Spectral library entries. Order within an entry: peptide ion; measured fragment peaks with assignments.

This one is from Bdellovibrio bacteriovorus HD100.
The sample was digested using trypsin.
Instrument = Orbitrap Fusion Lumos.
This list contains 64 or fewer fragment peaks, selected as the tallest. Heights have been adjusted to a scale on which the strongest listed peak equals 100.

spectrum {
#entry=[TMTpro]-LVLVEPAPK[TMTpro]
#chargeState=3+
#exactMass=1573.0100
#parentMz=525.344
141.102=13 = internal PA-28; 169.097=9 = internal PA; 226.822=60; 226.836=3; 230.170=3; 233.180=3; 268.729=2; 274.689=62 = y2^2; 301.058=3; 305.214=6 = whole tag
310.208=3 = y3^2; 315.729=3; 342.244=3; 376.250=3; 388.286=6; 390.302=5 = a1; 404.284=3; 418.297=34 = b1; 424.394=3; 451.319=32 = y1
517.365=61 = b2; 530.380=4; 531.381=7; 547.367=4; 548.371=100 = y2; 564.402=3; 567.346=3; 587.747=2; 602.453=6 = a3; 619.409=8 = y3
629.449=3; 630.449=80 = b3; 716.462=17 = y4; 729.516=31 = b4; 830.571=3 = a5; 858.560=33 = b5
}
ID confidence: 0.99

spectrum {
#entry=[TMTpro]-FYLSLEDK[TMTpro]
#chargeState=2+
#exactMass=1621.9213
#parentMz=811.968
226.817=30; 226.833=10; 230.170=23; 232.177=4; 233.180=16; 304.231=2; 305.214=33 = whole tag; 388.287=15; 424.287=29 = a1; 450.316=3
451.319=72 = y1; 452.282=84 = b1; 477.132=3; 548.336=2 = y2-18; 549.321=3 = y2-17; 566.347=33 = y2; 587.351=14 = a2; 614.345=3; 615.345=69 = b2; 677.377=3 = y3-18
695.389=33 = y3; 700.434=11 = a3; 728.429=58 = b3; 734.373=3; 745.514=2; 787.469=5 = a4; 797.451=12 = b4-18; 802.964=12 = p-18^2; 808.474=23 = y4; 815.461=40 = b4
877.496=4 = y5-18; 895.503=53 = y5; 900.553=5 = a5; 910.537=14 = b5-18; 928.545=16 = b5; 990.580=3 = y6-18; 1008.587=27 = y6; 1010.509=3; 1014.521=3; 1015.502=2
1016.518=3; 1029.600=3; 1057.585=26 = b6; 1142.592=2; 1154.604=2 = b7-18; 1157.581=2; 1161.596=2; 1171.652=37 = y7; 1172.615=53 = b7; 1189.643=4
1190.631=9; 1229.616=4; 1238.654=2; 1300.665=4; 1318.719=13; 1372.745=3; 1375.749=3; 1390.752=7; 1393.763=15; 1449.794=7
1460.797=7; 1461.790=100; 1465.800=73; 1467.809=65
}
ID confidence: 0.99